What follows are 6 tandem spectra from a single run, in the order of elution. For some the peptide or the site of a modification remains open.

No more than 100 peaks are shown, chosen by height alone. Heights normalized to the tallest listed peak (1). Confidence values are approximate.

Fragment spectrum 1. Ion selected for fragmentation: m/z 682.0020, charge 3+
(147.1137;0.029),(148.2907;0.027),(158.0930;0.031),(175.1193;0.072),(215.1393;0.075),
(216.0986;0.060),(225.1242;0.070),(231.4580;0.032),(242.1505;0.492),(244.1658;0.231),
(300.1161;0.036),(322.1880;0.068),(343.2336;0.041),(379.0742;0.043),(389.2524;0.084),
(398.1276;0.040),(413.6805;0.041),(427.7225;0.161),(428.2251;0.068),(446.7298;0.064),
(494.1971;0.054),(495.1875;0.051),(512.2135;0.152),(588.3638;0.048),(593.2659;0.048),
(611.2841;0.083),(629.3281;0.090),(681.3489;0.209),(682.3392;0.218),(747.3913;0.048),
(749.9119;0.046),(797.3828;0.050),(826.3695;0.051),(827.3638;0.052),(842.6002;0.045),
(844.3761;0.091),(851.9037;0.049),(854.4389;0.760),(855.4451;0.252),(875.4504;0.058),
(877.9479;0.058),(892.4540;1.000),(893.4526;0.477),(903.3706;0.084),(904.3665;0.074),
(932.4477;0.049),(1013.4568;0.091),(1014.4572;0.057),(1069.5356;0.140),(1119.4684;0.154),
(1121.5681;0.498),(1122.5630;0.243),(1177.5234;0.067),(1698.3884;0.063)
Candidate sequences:
1. LQETSDTSLSQPQNGDVPK (fairly high)
Mass error: +4.2 ppm | Explained intensity: 37% | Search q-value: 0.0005
Matched peaks:
147.11 → y1
225.12 → b2-NH3
242.15 → b2
244.17 → y2
343.23 → y3
427.72 → y8++
428.23 → y8++ iso1
512.21 → internal PQNGD
611.28 → internal PQNGDV
629.33 → y6
844.38 → b8-H2O
854.44 → y8
855.45 → y8 iso1
1069.54 → y10

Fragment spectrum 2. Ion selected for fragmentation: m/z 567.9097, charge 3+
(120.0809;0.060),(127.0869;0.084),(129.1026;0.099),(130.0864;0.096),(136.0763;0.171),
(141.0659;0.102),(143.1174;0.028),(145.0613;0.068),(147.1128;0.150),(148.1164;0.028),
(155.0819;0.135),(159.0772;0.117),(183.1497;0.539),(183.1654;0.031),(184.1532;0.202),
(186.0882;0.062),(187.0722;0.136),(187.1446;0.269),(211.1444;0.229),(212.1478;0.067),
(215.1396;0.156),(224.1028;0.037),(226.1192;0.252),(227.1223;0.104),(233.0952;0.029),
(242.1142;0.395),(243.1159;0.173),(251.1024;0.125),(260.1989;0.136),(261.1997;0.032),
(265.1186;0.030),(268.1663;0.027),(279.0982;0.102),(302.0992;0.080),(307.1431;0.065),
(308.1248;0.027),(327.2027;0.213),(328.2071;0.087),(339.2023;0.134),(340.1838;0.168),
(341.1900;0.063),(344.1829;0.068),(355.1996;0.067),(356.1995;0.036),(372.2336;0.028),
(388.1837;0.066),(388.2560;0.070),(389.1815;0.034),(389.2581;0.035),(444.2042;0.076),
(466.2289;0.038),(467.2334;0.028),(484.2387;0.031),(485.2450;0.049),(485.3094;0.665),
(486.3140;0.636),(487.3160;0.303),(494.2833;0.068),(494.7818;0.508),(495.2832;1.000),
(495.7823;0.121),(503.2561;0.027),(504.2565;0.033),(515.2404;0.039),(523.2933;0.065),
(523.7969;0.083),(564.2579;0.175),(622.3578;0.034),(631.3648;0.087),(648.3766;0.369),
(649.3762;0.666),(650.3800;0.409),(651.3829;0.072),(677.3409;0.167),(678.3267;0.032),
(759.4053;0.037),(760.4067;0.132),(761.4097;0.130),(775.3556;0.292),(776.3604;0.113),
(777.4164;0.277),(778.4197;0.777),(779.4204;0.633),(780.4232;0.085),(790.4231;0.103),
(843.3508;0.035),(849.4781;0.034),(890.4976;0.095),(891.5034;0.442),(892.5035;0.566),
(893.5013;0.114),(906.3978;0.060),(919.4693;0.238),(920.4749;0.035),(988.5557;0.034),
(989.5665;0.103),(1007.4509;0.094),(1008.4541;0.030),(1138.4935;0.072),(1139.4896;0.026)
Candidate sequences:
1. GEDYVMTMPYAHC(+57.02)K (fairly high)
Mass error: +4.5 ppm | Explained intensity: 11% | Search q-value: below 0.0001
Matched peaks:
129.10 → y1-H2O
130.09 → y1-NH3
136.08 → Imm-Y
147.11 → y1
148.12 → y1 iso1
159.08 → a2
187.07 → b2
302.10 → b3
307.14 → y2
388.18 → y6++
444.20 → y3
515.24 → y4
775.36 → y6
776.36 → y6 iso1
906.40 → y7
1007.45 → y8
1008.45 → y8 iso1
1138.49 → y9
1139.49 → y9 iso1

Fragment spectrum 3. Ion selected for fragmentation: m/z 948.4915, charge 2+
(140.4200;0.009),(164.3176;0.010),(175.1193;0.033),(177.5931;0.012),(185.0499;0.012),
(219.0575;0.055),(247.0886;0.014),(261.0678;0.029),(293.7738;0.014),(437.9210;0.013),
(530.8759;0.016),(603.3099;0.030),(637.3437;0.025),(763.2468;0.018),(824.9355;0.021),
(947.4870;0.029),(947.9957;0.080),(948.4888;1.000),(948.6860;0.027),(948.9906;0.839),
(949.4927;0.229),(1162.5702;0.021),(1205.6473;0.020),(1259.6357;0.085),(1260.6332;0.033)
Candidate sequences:
1. LFGYRPLVTMDEAVER (fairly high)
Mass error: +3.9 ppm | Explained intensity: 86% | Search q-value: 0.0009
Matched peaks:
175.12 → y1
603.31 → y5
637.34 → b5
948.49 → p++
948.99 → p++ iso1
949.49 → p++ iso2
1162.57 → y10
1259.64 → y11
1260.63 → y11 iso1

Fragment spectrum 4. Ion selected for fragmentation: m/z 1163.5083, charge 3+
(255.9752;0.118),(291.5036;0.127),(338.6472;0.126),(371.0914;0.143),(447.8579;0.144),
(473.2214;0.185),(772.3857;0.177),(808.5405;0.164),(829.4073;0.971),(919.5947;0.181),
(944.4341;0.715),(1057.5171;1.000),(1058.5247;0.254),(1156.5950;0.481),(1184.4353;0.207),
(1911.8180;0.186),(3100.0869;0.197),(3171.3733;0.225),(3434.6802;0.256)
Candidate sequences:
1. TELESPEESGPPEDEEDAEDFVIDGGPEEAAAK (low)
Matched peaks:
473.22 → b4
772.39 → y8
829.41 → y9
944.43 → y10
1057.52 → y11
1058.52 → y11 iso1
1156.60 → y12

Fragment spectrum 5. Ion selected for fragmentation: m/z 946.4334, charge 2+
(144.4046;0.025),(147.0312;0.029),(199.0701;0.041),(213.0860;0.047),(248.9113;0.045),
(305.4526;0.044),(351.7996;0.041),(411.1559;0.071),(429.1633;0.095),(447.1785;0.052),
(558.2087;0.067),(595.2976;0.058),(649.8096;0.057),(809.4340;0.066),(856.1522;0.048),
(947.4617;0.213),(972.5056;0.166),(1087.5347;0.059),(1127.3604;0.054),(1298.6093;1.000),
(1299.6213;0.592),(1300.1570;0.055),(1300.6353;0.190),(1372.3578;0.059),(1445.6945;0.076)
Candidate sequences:
1. ESETFPNDYTLSFWR (fairly high)
Mass error: +5.2 ppm | Explained intensity: 75% | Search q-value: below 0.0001
Matched peaks:
199.07 → b2-H2O
429.16 → b4-H2O
447.18 → b4
595.30 → y4
649.81 → y10++
809.43 → y6
972.51 → y7
1087.53 → y8
1298.61 → y10
1299.62 → y10 iso1
1300.64 → y10 iso2
1445.69 → y11

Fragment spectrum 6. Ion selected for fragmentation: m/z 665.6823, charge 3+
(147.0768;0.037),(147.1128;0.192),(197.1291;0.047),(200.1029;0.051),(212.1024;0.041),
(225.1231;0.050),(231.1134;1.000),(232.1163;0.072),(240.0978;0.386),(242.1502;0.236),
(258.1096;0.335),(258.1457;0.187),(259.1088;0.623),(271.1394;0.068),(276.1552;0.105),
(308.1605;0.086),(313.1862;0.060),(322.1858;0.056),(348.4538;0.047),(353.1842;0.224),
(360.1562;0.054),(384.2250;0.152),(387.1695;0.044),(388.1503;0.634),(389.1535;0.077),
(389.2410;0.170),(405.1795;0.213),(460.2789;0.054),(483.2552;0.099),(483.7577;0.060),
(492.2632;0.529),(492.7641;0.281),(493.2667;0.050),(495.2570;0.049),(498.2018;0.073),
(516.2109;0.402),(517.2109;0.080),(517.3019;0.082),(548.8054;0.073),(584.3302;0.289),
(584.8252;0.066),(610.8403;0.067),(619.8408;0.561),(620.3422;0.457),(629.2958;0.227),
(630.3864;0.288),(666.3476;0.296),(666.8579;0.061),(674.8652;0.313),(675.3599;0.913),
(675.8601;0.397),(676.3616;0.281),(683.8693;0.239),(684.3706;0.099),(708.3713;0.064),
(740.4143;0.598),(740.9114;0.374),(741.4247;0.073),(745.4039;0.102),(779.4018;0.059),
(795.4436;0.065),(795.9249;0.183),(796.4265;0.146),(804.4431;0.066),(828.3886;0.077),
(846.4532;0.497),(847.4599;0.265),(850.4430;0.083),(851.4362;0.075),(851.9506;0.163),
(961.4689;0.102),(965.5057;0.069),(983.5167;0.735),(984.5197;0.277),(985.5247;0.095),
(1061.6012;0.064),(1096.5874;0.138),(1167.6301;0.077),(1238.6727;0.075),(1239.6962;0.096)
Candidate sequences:
1. (-17.03)-QFEQLQAAIHTDLGALEK (high)
Mass error: +7.1 ppm | Explained intensity: 89% | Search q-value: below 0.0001
Matched peaks:
147.11 → y1
200.10 → internal QA
231.11 → a2
232.12 → a2 iso1
240.10 → internal EQ-H2O
242.15 → internal QL
258.11 → internal EQ
258.15 → y2-H2O
259.11 → b2
271.14 → internal QAA
276.16 → y2
313.19 → internal LQA
322.19 → internal AIH
360.16 → a3
384.23 → internal LQAA
387.17 → internal FEQ-H2O
388.15 → b3
389.15 → b3 iso1
389.24 → y3
405.18 → internal FEQ
460.28 → y4
483.26 → y9-H2O++
483.76 → y9-H2O++ iso1
492.26 → y9++
492.76 → y9++ iso1
493.27 → y9++ iso2
498.20 → b4-H2O
516.21 → b4
517.21 → b4 iso1
517.30 → y5
548.81 → y10++
584.33 → y11++
610.84 → y12-H2O++
619.84 → y12++
620.34 → y12++ iso1
629.30 → b5
630.39 → y6
674.87 → y13-H2O++
675.36 → y13-NH3++
675.86 → y13-NH3++ iso1
676.36 → y13-NH3++ iso2
683.87 → y13++
684.37 → y13++ iso1
740.41 → y14++
740.91 → y14++ iso1
745.40 → y7
795.44 → y15-H2O++
795.92 → y15-NH3++
796.43 → y15-NH3++ iso1
804.44 → y15++
828.39 → b7
846.45 → y8
847.46 → y8 iso1
965.51 → y9-H2O
983.52 → y9
984.52 → y9 iso1
985.52 → y9 iso2
1096.59 → y10
1167.63 → y11
1238.67 → y12

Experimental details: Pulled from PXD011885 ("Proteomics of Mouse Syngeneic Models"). Sample organism: Mus musculus. Ten commonly used mouse syngeneic tumor models were characterised by proteomics, alongside genomics and transcriptomics, to compare them with human tumors for immuno-oncology model selection. Cells grown in vitro and tumors grown in immunocompetent strain-matched mice were split into membrane-enriched and soluble fractions. These runs are membrane fractions, one per model. Lysis in 100 mM sodium carbonate; 20,000 g pellet as membrane fraction solubilised in RIPA; FASP digestion with trypsin/LysC; nano-LC C18 EASY-Spray column on Q Exactive, label-free (LFQ). The sample: strain: A20; tumor type: B cell lymphoma; extract: membrane-enriched fraction. Digest: trypsin. Instrument: Q Exactive, HCD.